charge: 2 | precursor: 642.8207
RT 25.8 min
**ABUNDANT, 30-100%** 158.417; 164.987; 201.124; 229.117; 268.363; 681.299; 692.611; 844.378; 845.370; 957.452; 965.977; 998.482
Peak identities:
ion	m/z
y5	681.299
y6 +Y	844.378
y7 +L	957.452
b2 +EV	229.117
a2	201.124
Putative peptide: EVVLYEEEFK
Confidence: 0.90
Modified residues: none | Chemical formula: C60H89N11O20 | Calculated monoisotopic mass: 1283.6285 Da | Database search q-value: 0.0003 | Taxon: Eubacterium maltosivorans | Observed mass: 1283.627 Da | Order not shown by the fragments: E1-V2, E6-K10

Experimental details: Derived from Eubacterium maltosivorans. Recorded for this sample: material: cells; medium: basal medium with 2.5 g/L peptone and 2.5 g/L yeast extract; treatment: carnitine; dose: 20 mM; time: late exponential phase. The protease here was trypsin. Tandem mass spectra were obtained on Orbitrap Exploris 480 by means of HCD fragmentation.